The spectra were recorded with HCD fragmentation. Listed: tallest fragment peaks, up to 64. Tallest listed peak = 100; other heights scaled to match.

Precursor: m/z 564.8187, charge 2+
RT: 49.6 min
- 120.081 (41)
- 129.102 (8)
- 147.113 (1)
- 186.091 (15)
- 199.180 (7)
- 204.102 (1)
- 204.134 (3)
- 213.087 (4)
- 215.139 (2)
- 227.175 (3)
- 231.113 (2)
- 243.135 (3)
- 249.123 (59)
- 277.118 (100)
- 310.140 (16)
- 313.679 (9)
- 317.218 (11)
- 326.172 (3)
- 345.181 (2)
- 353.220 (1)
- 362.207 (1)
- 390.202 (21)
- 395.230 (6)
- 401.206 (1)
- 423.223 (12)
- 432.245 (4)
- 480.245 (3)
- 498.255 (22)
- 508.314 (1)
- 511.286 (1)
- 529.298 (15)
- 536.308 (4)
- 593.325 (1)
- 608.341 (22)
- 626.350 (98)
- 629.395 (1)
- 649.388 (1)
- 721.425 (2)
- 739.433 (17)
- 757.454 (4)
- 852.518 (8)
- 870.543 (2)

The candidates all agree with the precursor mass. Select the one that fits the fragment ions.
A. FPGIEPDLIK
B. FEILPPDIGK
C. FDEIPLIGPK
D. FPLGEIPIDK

Candidate B, FEILPPDIGK. b and y ions matched in the spectrum: 1 for A, 11 for B, 1 for C and 1 for D.

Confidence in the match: 0.99
Marked peaks: y1 (147.113), y2 (204.134), y3 (317.218), y4 (432.245), y5 (529.298), y6 (626.350), y6^2+ (313.679), y7 (739.433), y8 (852.518), b2 (277.118), b3 (390.202), y1-18 (129.102), y5-18 (511.286), y6-18 (608.341), y7-18 (721.425), a2 (249.123), a3 (362.207), int. IL-28 (199.180), int. PD (213.087), int. EI-28 (215.139), int. IL (227.175), int. EI (243.135), int. PPD (310.140), int. PDI (326.172), int. LPPD (423.223), int. PPDIG (480.245), Imm-F (120.081)